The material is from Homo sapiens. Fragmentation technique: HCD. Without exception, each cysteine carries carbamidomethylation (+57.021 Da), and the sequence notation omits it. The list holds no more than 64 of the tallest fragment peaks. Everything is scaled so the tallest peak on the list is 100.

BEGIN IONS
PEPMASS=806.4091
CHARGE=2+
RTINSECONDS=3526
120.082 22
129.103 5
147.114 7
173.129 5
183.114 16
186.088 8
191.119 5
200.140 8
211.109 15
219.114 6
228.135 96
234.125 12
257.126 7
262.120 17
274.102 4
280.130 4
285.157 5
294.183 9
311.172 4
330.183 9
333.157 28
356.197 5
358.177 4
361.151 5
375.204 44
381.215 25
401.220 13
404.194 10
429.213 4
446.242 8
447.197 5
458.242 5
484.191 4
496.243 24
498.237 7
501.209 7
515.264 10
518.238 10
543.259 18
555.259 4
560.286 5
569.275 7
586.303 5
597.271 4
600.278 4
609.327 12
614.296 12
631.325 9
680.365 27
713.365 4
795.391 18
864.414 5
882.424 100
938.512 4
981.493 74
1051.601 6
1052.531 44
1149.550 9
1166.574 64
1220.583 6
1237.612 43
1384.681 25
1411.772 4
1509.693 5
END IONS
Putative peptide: INFANAVSDALDSFK, very strong
Modifications: none; Molecular formula: C72H110N18O24; Error: +6.0 ppm; Bond coverage: 13 of 14; Protein's organism: Homo sapiens
Assigned peaks:
147.114  y_1
294.183  y_2
381.215  y_3
496.243  y_4
609.327  y_5
680.365  y_6
795.391  y_7
882.424  y_8
981.493  y_9
1052.531  y_10
1166.574  y_11
1237.612  y_12
1384.681  y_13
228.135  b_2
375.204  b_3
446.242  b_4
560.286  b_5
631.325  b_6
129.103  y_1-H2O
864.414  y_8-H2O
1149.550  y_11-NH3
1220.583  y_12-NH3
211.109  b_2-NH3
358.177  b_3-NH3
429.213  b_4-NH3
543.259  b_5-NH3
614.296  b_6-NH3
713.365  b_7-NH3
200.140  a_2
186.088  int(AN)
191.119  int(FA-CO)
219.114  int(FA)
234.125  int(NF-CO)
257.126  int(ANA)
262.120  int(NF)
274.102  int(SDA)
285.157  int(NAV)
333.157  int(NFA)
356.197  int(ANAV)
404.194  int(FANA)
120.082  F immonium